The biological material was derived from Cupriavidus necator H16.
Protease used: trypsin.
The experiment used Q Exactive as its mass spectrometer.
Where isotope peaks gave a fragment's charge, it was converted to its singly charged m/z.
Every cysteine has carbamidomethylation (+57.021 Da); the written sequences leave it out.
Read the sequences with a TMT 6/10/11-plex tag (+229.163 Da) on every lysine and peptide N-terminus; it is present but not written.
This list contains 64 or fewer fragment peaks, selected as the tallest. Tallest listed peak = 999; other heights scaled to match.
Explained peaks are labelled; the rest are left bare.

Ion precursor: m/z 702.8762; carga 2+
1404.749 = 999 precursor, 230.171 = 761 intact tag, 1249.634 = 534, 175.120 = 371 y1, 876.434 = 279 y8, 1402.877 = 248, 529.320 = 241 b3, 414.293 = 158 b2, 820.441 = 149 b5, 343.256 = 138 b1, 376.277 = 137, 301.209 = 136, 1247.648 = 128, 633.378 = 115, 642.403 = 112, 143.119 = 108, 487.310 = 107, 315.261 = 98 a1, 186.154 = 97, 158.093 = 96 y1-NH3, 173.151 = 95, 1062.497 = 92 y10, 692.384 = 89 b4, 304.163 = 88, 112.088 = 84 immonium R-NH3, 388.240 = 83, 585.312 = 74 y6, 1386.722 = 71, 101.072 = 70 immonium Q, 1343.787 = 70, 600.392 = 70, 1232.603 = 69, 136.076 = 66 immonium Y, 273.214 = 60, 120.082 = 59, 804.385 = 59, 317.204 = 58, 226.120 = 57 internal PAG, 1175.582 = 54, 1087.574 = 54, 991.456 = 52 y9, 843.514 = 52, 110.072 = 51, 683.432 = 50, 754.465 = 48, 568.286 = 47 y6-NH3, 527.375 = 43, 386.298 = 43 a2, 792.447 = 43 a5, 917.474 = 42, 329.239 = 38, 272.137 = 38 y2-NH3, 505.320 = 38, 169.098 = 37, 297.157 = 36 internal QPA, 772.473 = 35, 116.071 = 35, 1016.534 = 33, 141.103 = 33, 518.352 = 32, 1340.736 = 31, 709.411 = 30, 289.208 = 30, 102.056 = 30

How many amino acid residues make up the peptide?
11 residues long.

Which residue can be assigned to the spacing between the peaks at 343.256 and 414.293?
Taking the difference yields 71.037, in agreement with alanine (A), residue mass 71.037.

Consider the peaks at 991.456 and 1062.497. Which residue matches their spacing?
Observed difference: 71.041. Matching residue: alanine (A). Residue mass: 71.037.

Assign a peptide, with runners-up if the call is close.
{"LADYQPAGANR": "99%"}

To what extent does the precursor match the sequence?
Theoretical m/z = 702.8753, thus error = +1.3 ppm.